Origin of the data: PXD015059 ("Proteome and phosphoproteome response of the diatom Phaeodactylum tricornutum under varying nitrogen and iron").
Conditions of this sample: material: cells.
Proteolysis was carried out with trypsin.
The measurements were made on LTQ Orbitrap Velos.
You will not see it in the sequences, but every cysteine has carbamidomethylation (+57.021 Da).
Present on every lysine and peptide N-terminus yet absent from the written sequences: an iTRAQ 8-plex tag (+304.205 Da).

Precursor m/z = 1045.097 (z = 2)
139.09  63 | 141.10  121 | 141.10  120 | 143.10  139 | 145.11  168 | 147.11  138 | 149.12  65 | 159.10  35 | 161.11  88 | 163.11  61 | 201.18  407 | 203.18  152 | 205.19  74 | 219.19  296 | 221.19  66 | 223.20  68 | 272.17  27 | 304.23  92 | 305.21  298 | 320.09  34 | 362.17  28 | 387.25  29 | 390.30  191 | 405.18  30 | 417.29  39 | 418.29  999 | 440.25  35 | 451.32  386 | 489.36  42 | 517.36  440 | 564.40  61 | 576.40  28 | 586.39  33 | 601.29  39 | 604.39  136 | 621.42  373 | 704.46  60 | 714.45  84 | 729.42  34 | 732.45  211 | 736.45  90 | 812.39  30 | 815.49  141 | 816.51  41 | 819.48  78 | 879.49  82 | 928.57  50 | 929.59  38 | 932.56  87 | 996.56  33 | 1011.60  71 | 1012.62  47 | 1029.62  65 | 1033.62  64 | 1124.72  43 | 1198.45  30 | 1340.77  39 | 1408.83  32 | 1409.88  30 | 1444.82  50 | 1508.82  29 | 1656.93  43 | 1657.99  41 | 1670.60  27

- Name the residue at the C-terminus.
  It is lysine (K).

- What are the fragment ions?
  451.32: y1+ +K
564.40: y2+ +L
621.42: y3+ +G
736.45: y4+ +D
996.56: y6+ +LM(ox)
418.29: b1+ +I
517.36: b2+ +V
604.39: b3+ +S
732.45: b4+ +Q
879.49: b5+ +M(ox)
819.48: y5-CH4SO+
1033.62: y7-CH4SO+
1508.82: y11-CH4SO+
586.39: b3-H2O+
714.45: b4-H2O+
815.49: b5-CH4SO+
928.57: b6-CH4SO+
1029.62: b7-CH4SO+
390.30: a1+
489.36: a2+
576.40: a3+
704.46: a4+
320.09: int M(ox)DG
305.21: tag ion

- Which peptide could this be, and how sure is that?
  IVSQM(ox)LTLM(ox)DGLK (confidence 99%)